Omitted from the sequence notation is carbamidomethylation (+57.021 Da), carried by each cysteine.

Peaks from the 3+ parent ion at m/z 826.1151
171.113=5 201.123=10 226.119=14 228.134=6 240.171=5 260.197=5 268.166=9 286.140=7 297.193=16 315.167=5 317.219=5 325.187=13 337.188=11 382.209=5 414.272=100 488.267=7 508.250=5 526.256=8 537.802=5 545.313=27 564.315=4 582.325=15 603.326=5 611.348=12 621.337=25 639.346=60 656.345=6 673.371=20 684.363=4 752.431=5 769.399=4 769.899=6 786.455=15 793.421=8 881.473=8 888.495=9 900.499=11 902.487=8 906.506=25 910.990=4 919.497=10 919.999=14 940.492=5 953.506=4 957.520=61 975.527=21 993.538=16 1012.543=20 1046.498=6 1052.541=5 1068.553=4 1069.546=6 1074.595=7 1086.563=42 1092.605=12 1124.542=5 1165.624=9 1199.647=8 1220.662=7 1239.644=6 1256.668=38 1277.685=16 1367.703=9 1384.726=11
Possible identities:
- GPAVGGSLPGISVQGLEGNLQMPGIK [very high, 98%]
Modifications: none; Formula: C108H182N30O34S; Precursor mass error: +3.2 ppm; Cleavages seen: 19 of 25; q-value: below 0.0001; Measured neutral mass: 2475.323 Da; Order not shown by the fragments: G1-A3, G6-L8, P9-G10, I25-K26
Ion assignments: AV internal 171.113; SL internal 201.123; b3 226.119; VQ internal 228.134; y2 260.197; PAV internal 268.166; a4 297.193; SVQ internal 315.167; y3 317.219; b4 325.187; y6(2+) 337.188; b5 382.209; y4 414.272; b7-H2O 508.250; y5 545.313; PGISVQ internal 582.325; a8 611.348; b8-H2O 621.337; b8 639.346; y6-NH3 656.345; y6 673.371; y7 786.455; b10 793.421; b11-H2O 888.495; y8 900.499; b11 906.506; y18-NH3(2+) 910.990; y18(2+) 919.497; y18(2+) iso1 919.999; y9-NH3 940.492; y9 957.520; b12-H2O 975.527; b12 993.538; y10-H2O 1068.553; y10-NH3 1069.546; b13-H2O 1074.595; y10 1086.563; b13 1092.605; y11 1199.647; b14 1220.662; y12-NH3 1239.644; y12 1256.668; b15 1277.685; y13-NH3 1367.703; y13 1384.726

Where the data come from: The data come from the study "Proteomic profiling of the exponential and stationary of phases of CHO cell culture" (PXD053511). The origin of the sample is Cricetulus griseus. The sample: strain: CHO-K1GS (non-antibody producing); material: cell pellet; medium: CD FortiCHO with 4 mM L-glutamine; treatment: cycloheximide before harvest; dose: 100 µg/ml for 5 min; time: 96 h (exponential phase). The digest was prepared with trypsin. Note that the data were acquired on Orbitrap Eclipse with HCD fragmentation.